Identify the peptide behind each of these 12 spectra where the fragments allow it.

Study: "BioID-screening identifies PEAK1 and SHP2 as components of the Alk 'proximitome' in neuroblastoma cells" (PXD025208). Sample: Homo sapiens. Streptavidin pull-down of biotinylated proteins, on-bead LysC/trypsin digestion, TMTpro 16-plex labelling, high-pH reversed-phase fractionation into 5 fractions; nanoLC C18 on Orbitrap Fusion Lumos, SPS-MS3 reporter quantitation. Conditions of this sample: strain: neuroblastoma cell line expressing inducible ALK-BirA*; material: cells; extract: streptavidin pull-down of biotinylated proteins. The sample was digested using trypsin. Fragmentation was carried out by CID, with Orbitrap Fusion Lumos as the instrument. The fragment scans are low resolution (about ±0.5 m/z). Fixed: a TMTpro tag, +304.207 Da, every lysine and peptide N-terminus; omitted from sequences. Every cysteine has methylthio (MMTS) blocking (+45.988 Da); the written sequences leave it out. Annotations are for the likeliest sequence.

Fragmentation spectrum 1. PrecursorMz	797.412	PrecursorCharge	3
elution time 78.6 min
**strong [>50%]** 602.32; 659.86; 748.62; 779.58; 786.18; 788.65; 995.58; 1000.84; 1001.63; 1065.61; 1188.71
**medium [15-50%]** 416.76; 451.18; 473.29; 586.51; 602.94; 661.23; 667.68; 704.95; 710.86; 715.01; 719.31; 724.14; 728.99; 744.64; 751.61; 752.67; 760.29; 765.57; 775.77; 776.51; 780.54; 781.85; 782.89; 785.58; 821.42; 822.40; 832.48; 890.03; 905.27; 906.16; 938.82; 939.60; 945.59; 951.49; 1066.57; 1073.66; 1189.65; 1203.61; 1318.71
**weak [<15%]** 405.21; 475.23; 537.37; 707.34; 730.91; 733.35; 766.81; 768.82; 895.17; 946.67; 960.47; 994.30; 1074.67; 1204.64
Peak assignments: none made
ID: unknown

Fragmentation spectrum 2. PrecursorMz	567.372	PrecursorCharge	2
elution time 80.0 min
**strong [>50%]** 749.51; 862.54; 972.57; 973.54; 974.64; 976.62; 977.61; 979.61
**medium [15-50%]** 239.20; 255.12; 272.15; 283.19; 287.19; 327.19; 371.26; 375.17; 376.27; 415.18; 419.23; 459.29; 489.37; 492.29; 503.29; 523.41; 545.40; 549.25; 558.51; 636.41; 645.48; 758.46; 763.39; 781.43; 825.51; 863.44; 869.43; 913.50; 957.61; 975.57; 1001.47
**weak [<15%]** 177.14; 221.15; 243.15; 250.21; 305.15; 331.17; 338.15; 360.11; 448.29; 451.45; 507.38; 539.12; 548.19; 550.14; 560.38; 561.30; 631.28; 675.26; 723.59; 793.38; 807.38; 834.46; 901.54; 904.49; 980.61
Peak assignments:
m/z 255.12: y2-NH3
m/z 272.15: y2
m/z 376.27: b1
m/z 489.37: b2
m/z 558.51: precursor-H2O++
m/z 636.41: b3
m/z 645.48: y5
m/z 749.51: b4
m/z 758.46: y6
m/z 862.54: b5
m/z 863.44: b5 isotope
ID: ALFLIPR
Assignment confidence: low
Runners-up: none in contention

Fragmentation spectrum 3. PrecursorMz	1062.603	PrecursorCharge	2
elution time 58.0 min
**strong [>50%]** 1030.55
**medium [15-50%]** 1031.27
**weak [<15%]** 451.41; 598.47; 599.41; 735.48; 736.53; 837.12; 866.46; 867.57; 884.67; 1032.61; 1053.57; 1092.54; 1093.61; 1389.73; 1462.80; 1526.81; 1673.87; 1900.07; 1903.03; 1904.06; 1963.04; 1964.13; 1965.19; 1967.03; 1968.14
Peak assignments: none made
ID: none found

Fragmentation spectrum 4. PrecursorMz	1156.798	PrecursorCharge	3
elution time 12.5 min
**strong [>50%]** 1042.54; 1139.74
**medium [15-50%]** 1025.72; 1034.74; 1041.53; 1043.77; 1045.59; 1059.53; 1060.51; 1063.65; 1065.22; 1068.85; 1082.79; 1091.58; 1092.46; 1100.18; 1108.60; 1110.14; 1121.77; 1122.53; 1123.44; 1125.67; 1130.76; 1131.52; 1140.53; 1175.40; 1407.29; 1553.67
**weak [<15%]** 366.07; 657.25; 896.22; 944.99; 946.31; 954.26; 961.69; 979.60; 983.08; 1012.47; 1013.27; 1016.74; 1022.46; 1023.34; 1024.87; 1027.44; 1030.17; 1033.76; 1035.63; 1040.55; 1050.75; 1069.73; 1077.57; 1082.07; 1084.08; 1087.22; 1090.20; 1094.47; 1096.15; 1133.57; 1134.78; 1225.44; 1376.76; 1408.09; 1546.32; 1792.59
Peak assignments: none made
ID: no reliable match

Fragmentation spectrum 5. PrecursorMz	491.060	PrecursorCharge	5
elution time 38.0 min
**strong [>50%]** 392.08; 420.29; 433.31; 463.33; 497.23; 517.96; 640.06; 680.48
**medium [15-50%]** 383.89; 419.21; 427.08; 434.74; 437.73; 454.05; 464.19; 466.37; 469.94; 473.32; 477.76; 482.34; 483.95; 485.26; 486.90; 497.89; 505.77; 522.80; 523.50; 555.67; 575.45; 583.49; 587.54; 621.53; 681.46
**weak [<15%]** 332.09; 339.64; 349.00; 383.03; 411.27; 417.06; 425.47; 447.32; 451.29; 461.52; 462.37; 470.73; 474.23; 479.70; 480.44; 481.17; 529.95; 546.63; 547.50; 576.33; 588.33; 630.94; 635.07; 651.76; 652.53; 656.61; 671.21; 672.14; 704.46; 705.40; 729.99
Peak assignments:
m/z 392.08: b7+++
m/z 433.31: y3 or a1
m/z 454.05: b9+++
m/z 461.52: b1
m/z 473.32: b5++
m/z 522.80: b6++
m/z 575.45: y7++
m/z 587.54: b7++
m/z 640.06: y8++
m/z 671.21: b9-H2O++
m/z 680.48: b9++
m/z 704.46: y9++
m/z 729.99: b10++
ID: RPHCTVEEGVQKEER
Assignment confidence: moderate
Runners-up: none in contention

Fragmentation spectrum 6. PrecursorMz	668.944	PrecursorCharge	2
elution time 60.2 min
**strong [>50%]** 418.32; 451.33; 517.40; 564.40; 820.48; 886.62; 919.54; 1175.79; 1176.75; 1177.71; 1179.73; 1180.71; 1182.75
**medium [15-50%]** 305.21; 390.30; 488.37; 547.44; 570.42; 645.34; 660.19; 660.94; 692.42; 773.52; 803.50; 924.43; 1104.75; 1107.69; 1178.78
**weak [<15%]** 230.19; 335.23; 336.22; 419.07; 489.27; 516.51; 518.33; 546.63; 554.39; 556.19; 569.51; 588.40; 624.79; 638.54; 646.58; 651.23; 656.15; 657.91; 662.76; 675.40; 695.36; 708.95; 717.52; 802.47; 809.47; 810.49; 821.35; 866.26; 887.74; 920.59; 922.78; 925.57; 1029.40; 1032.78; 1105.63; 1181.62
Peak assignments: none made
ID: unassigned

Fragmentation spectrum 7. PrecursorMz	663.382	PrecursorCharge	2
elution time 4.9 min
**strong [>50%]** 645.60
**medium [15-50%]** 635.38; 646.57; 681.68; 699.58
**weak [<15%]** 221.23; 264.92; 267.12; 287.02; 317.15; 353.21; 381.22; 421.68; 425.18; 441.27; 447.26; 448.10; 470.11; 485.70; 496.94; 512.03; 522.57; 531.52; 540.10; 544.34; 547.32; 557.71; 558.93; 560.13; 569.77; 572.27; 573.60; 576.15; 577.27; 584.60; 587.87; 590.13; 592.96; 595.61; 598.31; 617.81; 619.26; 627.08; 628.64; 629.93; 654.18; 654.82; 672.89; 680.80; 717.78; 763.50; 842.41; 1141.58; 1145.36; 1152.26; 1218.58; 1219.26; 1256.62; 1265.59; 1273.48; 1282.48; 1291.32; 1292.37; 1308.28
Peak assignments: none made
ID: no reliable match

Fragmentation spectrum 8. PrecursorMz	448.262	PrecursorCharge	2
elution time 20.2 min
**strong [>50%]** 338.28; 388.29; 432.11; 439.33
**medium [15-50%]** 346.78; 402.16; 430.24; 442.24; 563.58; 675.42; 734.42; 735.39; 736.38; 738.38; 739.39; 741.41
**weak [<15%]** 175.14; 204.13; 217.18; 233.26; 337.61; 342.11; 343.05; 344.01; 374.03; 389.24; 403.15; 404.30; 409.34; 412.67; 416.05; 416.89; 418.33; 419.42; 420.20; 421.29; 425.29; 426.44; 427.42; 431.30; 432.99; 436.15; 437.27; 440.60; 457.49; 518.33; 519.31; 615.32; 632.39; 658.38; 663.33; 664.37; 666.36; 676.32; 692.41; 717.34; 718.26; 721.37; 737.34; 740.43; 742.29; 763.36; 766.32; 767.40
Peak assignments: none made
ID: no peptide assigned

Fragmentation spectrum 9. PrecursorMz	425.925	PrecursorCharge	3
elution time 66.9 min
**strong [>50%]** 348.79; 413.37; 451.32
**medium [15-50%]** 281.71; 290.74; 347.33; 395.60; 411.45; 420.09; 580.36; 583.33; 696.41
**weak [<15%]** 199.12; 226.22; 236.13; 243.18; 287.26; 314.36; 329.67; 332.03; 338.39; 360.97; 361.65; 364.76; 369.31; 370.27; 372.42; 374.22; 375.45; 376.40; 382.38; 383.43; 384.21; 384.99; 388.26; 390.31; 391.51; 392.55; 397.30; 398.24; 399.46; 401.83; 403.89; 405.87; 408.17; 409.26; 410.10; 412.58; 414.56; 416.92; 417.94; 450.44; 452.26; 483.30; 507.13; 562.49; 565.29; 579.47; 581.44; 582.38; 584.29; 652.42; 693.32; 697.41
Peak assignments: none made
ID: none found

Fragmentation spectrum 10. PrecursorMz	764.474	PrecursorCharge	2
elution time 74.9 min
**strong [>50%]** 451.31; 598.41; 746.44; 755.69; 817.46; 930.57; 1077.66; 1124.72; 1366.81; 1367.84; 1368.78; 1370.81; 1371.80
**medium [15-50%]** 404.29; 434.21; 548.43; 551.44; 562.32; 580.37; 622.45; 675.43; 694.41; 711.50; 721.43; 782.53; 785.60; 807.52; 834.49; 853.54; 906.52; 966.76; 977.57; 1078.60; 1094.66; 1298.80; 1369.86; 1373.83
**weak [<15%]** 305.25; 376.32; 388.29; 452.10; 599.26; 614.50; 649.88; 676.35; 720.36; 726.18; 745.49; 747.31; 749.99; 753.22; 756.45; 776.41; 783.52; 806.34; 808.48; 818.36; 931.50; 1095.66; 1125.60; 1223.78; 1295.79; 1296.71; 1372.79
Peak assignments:
m/z 434.21: b1
m/z 451.31: y1
m/z 562.32: b2
m/z 580.37: y2-H2O
m/z 598.41: y2
m/z 599.26: y2 isotope
m/z 675.43: b3
m/z 676.35: b3 isotope
m/z 694.41: y3-NH3
m/z 711.50: y3
m/z 746.44: b4
m/z 747.31: b4 isotope
m/z 755.69: precursor-H2O++
m/z 782.53: y4
m/z 783.52: y4 isotope
m/z 817.46: b5
m/z 818.36: b5 isotope
m/z 853.54: y5
m/z 930.57: b6
m/z 931.50: b6 isotope
m/z 966.76: y6
m/z 1077.66: b7
m/z 1078.60: b7 isotope
m/z 1094.66: y7
m/z 1095.66: y7 isotope
ID: EQLAAIFK
Assignment confidence: high
Runners-up: none in contention

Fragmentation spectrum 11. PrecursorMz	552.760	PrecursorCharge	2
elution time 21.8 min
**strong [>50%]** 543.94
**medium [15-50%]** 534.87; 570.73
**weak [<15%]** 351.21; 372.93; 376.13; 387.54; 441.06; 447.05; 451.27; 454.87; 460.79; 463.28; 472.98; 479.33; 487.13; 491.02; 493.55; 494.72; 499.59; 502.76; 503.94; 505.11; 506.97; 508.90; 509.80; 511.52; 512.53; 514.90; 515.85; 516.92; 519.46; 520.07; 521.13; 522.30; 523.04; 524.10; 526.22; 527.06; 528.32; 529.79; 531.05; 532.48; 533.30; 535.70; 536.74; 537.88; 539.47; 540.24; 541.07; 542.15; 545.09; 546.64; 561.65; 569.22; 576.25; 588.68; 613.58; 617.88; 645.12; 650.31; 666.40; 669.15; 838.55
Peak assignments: none made
ID: no peptide assigned

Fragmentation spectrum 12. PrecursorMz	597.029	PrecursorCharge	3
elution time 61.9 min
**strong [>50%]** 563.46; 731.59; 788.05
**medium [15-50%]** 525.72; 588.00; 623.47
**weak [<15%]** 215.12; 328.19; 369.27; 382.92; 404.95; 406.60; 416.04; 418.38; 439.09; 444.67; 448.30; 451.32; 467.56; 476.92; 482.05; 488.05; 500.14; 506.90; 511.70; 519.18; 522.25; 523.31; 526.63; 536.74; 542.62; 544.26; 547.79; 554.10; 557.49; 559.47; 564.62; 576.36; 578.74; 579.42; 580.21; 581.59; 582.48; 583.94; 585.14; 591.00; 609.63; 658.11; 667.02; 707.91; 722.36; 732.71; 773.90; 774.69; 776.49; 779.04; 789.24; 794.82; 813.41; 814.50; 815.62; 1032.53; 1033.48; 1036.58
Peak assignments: none made
ID: unidentified